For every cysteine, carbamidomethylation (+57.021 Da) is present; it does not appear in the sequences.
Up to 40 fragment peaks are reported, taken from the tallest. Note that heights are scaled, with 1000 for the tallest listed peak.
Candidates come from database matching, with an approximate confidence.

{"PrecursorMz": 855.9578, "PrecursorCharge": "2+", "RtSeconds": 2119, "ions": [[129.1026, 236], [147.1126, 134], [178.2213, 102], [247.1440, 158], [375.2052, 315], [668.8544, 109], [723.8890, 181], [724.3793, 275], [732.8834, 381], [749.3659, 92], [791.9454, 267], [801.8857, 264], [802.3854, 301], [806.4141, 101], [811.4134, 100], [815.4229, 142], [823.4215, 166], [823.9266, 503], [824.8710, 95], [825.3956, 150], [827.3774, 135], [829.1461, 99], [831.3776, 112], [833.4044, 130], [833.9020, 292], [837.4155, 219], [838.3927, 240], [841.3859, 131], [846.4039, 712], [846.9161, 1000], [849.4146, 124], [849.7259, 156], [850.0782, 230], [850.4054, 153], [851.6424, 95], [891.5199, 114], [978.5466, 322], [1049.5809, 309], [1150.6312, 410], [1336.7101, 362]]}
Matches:
1) VFQWTASTATITKEK	0.99
Mods: none | Formula: C78H123N19O24 | Theoretical neutral mass: 1709.8988 Da | Mass error: +1.3 ppm | Explained intensity: 39% | Bonds covered: 8 of 14 | Observed mass: 1709.901 Da
Explained peaks:
ion	m/z
y1-H2O	129.1026
y1	147.1126
b2	247.1440
b3	375.2052
y12++	668.8544
y13-H2O++	723.8890
y13-NH3++	724.3793
y13++	732.8834
b7-H2O	802.3854
y14++	806.4141
y8	891.5199
y9	978.5466
y10	1049.5809
y11	1150.6312
y12	1336.7101

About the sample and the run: Sample conditions: run type: standard. Dissociation method: HCD. No biological sample was used; the peptides were synthesised.